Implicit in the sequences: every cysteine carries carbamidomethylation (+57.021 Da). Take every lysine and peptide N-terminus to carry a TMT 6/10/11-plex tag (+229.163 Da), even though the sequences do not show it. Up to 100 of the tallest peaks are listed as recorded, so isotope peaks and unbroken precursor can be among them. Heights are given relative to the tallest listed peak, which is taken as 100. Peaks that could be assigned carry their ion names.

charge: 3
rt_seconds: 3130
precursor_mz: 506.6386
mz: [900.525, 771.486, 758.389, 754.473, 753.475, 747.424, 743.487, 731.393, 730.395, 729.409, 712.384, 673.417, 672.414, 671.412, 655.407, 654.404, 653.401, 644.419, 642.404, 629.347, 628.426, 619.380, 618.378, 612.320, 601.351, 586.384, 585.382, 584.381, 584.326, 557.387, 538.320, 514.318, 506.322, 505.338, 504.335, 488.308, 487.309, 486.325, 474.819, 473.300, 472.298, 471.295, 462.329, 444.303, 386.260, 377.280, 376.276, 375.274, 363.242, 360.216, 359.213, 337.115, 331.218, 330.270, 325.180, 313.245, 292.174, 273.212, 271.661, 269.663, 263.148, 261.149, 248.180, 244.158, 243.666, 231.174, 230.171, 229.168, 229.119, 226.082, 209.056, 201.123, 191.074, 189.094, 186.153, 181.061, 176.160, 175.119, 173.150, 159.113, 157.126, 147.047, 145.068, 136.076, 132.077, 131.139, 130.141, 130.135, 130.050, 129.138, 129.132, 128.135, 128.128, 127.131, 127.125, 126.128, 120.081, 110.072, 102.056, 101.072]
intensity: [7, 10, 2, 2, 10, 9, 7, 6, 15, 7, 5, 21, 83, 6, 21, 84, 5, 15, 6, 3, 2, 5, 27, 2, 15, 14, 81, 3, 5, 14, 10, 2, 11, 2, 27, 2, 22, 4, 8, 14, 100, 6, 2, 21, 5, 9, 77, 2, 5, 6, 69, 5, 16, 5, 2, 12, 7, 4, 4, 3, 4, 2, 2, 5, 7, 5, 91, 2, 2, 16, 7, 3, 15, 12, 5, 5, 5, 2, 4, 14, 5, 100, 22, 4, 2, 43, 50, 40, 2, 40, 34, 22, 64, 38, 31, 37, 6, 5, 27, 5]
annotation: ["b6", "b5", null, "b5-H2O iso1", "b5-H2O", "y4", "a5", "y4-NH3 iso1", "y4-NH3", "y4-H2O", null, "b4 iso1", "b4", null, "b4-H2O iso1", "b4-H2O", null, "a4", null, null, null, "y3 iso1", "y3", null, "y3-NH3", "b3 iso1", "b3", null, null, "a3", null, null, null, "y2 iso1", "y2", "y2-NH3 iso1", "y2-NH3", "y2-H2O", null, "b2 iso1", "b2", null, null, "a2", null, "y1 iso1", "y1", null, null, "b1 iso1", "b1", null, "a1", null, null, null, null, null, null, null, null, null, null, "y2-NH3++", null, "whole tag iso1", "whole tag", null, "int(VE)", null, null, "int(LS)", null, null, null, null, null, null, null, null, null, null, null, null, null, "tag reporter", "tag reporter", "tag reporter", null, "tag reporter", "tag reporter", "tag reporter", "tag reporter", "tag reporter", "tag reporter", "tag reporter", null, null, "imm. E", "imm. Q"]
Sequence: ELLSVENQK (99%)
Mass error: +4.8 ppm
Bond coverage: 8 of 8
Neutral mass: 1516.894 Da
Order not shown by the fragments: none

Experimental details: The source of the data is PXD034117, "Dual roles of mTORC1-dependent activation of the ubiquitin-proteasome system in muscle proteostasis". Sample from Mus musculus. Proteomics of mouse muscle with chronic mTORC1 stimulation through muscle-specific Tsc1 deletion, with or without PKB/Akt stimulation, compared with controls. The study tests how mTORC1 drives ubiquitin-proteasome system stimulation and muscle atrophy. Experimental condition: material: skeletal muscle. Protease: trypsin. Mass spectrometer: Q Exactive HF.